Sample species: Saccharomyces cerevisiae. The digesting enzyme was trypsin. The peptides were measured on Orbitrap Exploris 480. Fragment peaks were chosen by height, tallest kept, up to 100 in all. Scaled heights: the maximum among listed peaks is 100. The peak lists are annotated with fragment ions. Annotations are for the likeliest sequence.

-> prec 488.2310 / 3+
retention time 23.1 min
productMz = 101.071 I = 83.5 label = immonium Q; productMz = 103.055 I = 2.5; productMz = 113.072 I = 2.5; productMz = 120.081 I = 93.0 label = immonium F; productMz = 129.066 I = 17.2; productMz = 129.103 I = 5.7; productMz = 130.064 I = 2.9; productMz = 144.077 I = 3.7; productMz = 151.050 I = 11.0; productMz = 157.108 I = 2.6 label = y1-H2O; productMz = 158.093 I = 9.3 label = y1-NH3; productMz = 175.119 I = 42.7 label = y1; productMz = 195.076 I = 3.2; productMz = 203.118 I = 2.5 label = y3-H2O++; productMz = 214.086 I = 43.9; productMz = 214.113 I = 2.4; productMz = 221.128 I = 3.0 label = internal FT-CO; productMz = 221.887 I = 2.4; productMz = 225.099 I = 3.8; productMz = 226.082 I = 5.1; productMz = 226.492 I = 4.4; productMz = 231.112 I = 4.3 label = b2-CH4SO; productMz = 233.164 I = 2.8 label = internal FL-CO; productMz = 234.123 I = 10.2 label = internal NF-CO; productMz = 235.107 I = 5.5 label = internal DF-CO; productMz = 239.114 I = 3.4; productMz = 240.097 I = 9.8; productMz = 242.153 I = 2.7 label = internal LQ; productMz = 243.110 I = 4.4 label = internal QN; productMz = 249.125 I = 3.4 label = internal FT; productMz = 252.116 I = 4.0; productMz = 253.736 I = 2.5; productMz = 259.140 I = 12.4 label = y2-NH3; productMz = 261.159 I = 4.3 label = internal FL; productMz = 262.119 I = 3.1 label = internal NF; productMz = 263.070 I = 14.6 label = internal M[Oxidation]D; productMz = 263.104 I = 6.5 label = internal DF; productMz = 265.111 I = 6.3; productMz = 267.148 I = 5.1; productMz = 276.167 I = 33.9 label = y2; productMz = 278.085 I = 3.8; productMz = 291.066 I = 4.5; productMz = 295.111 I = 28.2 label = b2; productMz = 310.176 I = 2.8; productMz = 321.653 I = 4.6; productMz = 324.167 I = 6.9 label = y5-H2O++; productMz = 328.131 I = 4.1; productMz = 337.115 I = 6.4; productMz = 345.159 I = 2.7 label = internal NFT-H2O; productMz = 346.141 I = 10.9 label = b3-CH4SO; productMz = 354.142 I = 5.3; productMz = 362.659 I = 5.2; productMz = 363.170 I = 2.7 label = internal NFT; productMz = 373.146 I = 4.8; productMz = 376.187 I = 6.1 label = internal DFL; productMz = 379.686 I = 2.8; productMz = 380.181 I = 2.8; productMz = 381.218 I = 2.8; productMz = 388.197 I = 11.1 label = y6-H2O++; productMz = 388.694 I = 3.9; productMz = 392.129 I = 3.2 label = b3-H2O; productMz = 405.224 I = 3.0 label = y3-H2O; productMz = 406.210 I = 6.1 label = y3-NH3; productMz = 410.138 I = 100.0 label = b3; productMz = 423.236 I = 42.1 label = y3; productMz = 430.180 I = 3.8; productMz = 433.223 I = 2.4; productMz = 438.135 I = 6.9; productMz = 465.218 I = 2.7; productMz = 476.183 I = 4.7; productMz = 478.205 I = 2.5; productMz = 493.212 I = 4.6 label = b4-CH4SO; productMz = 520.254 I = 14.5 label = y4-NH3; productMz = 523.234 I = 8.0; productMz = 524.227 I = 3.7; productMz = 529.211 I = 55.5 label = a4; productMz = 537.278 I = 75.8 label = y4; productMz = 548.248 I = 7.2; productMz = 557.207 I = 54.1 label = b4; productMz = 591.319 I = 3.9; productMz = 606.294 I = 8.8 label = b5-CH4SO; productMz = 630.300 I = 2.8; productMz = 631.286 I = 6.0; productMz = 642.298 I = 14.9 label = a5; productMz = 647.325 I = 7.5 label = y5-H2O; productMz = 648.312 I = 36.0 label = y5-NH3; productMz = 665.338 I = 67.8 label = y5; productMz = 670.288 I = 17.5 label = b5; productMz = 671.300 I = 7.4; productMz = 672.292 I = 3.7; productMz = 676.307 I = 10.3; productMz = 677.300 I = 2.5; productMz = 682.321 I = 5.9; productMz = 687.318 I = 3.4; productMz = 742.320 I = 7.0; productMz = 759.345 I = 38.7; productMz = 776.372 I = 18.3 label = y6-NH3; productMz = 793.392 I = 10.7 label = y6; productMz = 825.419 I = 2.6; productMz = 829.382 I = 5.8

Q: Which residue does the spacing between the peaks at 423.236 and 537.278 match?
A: Here the gap is 114.042, a match for asparagine (N) with its residue mass of 114.043.

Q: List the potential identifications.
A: FM[Oxidation]DFLQQNFTR
Confidence: 99%

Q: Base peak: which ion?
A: mz=410.138; ion=b3; description=the first 3 residues (FMD), charge 1+

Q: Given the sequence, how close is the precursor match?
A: Referenced to the computed m/z of 488.2310, the error is +0.1 ppm.